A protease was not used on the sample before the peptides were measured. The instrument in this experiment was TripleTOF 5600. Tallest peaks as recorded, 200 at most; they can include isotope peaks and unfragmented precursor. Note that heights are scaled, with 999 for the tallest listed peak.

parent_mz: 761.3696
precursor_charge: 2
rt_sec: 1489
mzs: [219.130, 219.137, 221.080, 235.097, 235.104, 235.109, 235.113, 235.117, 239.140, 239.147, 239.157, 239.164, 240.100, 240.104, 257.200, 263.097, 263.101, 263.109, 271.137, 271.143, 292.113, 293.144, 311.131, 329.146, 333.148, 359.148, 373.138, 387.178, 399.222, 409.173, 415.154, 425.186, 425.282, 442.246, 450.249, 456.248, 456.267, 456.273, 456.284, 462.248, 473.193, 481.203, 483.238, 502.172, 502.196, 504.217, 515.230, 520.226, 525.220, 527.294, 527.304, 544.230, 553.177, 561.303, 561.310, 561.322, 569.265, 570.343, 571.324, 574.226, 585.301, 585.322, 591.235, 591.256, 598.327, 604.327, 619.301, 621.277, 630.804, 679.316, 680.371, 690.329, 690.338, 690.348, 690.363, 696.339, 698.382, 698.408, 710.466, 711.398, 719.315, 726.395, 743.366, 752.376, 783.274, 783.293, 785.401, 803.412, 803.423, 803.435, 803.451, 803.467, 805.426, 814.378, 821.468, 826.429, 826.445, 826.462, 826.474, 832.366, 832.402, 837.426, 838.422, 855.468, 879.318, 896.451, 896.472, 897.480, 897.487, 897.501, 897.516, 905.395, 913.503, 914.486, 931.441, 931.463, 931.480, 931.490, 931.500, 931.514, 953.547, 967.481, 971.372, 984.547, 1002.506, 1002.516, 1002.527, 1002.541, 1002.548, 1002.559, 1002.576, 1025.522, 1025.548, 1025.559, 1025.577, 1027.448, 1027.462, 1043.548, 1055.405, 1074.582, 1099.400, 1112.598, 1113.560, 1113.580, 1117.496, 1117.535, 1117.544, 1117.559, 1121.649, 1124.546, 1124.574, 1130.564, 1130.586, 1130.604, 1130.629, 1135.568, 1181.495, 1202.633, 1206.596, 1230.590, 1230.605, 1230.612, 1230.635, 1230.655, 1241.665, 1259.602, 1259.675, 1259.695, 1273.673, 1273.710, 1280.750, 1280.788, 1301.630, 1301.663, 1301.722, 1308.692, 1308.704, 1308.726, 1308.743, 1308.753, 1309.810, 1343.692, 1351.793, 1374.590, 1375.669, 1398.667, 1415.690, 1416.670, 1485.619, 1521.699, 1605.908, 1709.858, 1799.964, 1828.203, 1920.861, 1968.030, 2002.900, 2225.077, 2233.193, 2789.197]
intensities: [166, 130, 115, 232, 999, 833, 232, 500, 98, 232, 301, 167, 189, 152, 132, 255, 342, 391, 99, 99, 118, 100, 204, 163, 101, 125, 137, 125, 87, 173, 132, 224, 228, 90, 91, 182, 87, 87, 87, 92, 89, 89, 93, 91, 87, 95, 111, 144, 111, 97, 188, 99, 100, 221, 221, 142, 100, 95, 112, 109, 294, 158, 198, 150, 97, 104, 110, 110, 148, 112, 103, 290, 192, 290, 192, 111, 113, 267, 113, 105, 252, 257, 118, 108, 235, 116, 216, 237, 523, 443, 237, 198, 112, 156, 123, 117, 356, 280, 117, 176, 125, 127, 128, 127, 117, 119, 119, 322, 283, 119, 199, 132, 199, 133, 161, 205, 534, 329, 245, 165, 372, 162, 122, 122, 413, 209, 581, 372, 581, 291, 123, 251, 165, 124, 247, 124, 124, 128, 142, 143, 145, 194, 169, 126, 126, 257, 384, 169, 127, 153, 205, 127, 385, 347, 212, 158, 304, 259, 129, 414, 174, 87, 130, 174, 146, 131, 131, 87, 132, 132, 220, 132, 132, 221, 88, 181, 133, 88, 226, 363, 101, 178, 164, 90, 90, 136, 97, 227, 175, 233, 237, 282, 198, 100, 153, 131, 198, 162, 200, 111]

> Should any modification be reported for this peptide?
No.

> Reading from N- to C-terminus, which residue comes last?
Serine, written S.

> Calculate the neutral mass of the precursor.
Using (m/z − 1.00728) × 2, the mass is 1520.725 Da.

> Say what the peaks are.
235.11 = a2, 931.48 = y8, 803.42 = y7, 1130.59 = y10, 263.10 = b2, 1117.54 = b9, 1521.70 = p, 1416.67 = b12, 1301.66 = b11, 561.30 = y5, 785.40 = y7-H2O, 1002.52 = y9, 311.13 = internal EQA-H2O, 591.24 = b5, 690.34 = y6, 456.25 = internal RIAD, 832.37 = b7, 1230.61 = b10, 1113.56 = y10-NH3, 329.15 = internal EQA, 814.38 = b7-H2O, 1398.67 = b12-H2O, 1259.60 = y11, 387.18 = y4-H2O, 292.11 = y3, 221.08 = y2, 574.23 = b5-NH3, 527.29 = internal QLER, 502.20 = b4-H2O

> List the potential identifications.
{"DFEQAQLERIADS": "99%"}

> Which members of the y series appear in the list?
y2, y3, y5, y6, y7, y8, y9, y10 and y11.

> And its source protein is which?
Anthrax toxin receptor 2 (ANTXR2, P58335), residues 180 to 192.

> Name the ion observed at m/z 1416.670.
Identity of m/z 1416.670: b12 - the first 12 residues (DFEQAQLERIAD), charge 1+.

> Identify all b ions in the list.
b2, b5, b7, b9, b10, b11 and b12.